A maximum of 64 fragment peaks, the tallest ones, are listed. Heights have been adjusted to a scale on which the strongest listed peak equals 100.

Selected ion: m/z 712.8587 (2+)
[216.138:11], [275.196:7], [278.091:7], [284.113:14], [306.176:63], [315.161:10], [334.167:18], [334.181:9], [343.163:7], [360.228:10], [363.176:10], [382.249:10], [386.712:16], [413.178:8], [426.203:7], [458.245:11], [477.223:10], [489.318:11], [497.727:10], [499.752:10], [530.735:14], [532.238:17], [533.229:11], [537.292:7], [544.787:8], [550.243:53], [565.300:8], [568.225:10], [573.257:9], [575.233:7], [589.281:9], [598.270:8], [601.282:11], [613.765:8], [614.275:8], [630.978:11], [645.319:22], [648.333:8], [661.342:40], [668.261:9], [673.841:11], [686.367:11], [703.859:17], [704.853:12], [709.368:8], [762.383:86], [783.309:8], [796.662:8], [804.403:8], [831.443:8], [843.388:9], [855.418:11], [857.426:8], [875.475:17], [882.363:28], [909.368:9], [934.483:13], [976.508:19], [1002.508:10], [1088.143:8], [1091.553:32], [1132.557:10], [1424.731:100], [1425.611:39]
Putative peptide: (cam)-LYDTLTGIQMGR
P(correct): 70%
Next best: another sequence or form, 30%
Measured neutral mass: 1423.703 Da
Identified fragments: 306.176 a2 | 334.181 b2 | 363.176 y3 | 532.238 b4-H2O | 550.243 b4 | 645.319 b5-H2O | 661.342 y6 | 703.859 precursor-H2O 2+ | 762.383 y7 | 875.475 y8 | 934.483 b8 | 976.508 y9 | 1091.553 y10

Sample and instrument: The protein sample was treated with trypsin for digestion.